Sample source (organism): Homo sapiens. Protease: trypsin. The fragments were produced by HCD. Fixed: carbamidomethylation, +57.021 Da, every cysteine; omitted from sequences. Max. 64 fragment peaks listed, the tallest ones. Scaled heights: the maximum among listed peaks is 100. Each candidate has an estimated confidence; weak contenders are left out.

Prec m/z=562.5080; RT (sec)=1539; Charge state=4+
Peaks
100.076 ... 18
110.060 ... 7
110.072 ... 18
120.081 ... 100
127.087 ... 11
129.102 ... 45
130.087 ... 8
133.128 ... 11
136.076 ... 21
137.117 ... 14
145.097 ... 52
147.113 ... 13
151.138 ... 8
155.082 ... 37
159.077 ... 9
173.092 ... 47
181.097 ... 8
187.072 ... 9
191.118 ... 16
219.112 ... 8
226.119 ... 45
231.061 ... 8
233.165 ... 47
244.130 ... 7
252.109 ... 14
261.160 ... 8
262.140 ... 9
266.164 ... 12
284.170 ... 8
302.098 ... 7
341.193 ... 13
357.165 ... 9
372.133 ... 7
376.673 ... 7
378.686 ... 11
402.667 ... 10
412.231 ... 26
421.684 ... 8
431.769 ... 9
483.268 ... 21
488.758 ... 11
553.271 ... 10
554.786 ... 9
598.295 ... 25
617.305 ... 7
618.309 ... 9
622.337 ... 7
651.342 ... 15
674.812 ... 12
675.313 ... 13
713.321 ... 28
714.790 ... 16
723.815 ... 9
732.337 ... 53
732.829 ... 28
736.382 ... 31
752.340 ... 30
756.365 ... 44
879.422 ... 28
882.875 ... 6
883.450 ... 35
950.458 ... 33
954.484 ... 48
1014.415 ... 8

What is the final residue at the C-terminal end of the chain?
It is lysine (K).

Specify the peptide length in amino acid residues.
Residue count: 21.

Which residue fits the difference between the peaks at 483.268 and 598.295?
A difference of 115.027 is observed; it matches aspartate (D), residue mass 115.027.

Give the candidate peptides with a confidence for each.
KMFDKGPEQTADDADDAAGHK [0.99]

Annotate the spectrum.
* 147.113 = y1
* 284.170 = y2
* 341.193 = y3
* 412.231 = y4
* 483.268 = y5
* 598.295 = y6
* 713.321 = y7
* 357.165 = y7²⁺
* 1014.415 = y10
* 617.305 = b11²⁺
* 674.812 = b12²⁺
* 882.875 = b16²⁺
* 129.102 = y1-H2O
* 130.087 = y1-NH3
* 266.164 = y2-H2O
* 723.815 = b13-NH3²⁺
* 302.098 = ADD internal
* 110.072 = imm(H)
* 120.081 = imm(F)
* 675.313 = b12²⁺ isotope

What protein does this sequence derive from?
Regulatory-associated protein of mTOR (RPTOR, Q8N122), residues 928 to 948.

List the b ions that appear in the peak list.
b11, b12 and b16.

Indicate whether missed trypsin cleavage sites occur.
2 altogether: after K1 and K5.

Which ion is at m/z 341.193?
Ion: y3. m/z: 341.193. Corresponds to the last 3 residues (GHK), charge 1+.